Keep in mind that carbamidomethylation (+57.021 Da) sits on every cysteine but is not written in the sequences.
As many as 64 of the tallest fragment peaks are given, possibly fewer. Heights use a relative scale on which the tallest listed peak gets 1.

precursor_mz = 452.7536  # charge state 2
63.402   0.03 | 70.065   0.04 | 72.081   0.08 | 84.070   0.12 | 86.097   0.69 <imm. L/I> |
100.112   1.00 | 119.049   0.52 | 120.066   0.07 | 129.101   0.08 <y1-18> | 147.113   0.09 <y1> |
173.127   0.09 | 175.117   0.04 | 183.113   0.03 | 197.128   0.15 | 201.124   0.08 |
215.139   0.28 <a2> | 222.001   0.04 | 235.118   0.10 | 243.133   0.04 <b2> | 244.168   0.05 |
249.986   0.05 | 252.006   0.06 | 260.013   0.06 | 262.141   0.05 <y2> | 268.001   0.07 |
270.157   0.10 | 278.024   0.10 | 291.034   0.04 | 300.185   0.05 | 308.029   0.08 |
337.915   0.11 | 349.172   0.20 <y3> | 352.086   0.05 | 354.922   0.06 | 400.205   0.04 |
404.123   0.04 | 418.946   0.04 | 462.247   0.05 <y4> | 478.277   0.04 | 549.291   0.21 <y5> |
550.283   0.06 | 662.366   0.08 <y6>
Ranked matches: {"EIISLSDK": "99%"}
Mods: none
Calculated monoisotopic mass: 903.4913 Da
Mass error: +1.5 ppm
Explained intensity: 33%
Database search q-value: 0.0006
Protein's organism: Streptococcus pneumoniae
Order not shown by the fragments: E1-I2

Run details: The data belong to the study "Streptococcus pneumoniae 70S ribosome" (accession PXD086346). Sample origin: Streptococcus pneumoniae TIGR4. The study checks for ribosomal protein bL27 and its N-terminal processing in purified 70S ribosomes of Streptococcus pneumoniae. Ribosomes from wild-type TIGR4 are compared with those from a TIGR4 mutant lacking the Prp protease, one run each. Sample details: strain: TIGR4; material: purified 70S ribosome; genotype: wild type; extract: in-gel trypsin digest, three gel slices. Digestion: trypsin. Recorded on Q Exactive HF.